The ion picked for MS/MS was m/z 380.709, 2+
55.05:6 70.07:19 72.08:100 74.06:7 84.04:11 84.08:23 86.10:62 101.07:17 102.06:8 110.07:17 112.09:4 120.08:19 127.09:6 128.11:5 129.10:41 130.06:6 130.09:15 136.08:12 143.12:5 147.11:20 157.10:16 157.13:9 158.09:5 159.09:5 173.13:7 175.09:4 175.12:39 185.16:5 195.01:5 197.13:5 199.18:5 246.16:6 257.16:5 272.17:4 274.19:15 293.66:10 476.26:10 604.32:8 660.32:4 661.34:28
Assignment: no peptide assigned

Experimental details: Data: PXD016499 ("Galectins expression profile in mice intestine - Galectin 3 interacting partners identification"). Sample species: Mus musculus. Conditions of this sample: strain: C57BL/6; material: jejunum enterocytes. Proteins were proteolysed with trypsin. Ions fragmented via HCD.